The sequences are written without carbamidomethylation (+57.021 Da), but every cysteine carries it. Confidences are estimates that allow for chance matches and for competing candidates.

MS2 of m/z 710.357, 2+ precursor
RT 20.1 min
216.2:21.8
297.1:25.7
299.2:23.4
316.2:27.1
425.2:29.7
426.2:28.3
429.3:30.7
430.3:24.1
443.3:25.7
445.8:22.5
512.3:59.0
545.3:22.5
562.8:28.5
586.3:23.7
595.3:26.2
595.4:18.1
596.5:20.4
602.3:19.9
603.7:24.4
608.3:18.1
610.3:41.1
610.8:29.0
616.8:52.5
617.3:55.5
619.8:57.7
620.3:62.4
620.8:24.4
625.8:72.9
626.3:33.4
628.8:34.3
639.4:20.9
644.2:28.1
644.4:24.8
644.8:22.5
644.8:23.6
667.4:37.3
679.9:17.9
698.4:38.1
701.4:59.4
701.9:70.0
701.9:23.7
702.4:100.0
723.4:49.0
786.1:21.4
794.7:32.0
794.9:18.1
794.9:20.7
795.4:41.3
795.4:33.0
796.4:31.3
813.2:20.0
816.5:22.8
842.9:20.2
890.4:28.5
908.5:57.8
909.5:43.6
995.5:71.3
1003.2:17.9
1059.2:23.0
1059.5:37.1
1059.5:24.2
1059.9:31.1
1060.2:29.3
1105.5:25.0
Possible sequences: {"LSDLTHQISKDY": "99%"}
Elemental formula: C62H98N16O22; Share of listed intensity explained: 29%; Bond coverage: 10 of 11; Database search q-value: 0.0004; Observed mass: 1418.699 Da; Residues the ladder does not order: L1-S2
Labelled peaks:
297.1: y2
316.2: b3
425.2: y3
429.3: b4
512.3: y4
608.3: y5-NH3
610.3: y10^2
619.8: b11^2
639.4: a6
667.4: b6
701.4: prec-H2O^2
795.4: b7
890.4: y7
908.5: b8
995.5: b9
1105.5: b10-H2O

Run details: Taxonomy: Homo sapiens. Recorded for this sample: material: neural retina; clinical group: healthy (no visual impairment). Cleavage enzyme: chymotrypsin. Instrument used: timsTOF Pro 2. Low-resolution MS/MS; allow 0.5 m/z on fragment masses.